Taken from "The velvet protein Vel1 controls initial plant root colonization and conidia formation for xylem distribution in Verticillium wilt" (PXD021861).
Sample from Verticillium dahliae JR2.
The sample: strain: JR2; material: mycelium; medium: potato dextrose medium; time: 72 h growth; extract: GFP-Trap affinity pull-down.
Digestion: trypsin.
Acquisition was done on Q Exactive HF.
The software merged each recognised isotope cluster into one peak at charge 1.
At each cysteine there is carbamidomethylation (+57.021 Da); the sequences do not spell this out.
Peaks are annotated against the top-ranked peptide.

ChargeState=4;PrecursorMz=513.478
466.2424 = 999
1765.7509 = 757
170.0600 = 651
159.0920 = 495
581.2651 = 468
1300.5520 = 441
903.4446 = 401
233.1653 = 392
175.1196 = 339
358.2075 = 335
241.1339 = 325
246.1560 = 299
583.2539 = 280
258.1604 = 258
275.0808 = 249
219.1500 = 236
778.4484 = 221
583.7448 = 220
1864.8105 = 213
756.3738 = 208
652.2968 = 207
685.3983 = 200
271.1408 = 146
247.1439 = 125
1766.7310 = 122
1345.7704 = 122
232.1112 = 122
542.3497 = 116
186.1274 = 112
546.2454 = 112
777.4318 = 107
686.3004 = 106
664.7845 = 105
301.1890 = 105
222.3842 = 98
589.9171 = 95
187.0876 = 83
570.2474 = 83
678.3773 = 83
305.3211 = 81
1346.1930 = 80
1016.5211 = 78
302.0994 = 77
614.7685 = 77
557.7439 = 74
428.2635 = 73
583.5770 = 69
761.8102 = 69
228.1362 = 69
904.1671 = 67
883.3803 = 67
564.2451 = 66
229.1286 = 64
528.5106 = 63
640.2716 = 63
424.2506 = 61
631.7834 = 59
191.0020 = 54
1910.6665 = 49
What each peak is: y1 = 175.1196; y2 = 246.1560; y4 = 466.2424; y5 = 581.2651; y6 = 652.2968; y14^2 = 761.8102; y17 = 1765.7509; y17^2 = 883.3803; y18 = 1864.8105; y2-17 = 229.1286; y5-17 = 564.2451; a2 = 258.1604; immonium W = 159.0920
Candidate: WVGSVNELNAGYAADGYAR with a calcium ion in place of two protons (+37.947 Da); the site is not settled (confidence 0.40)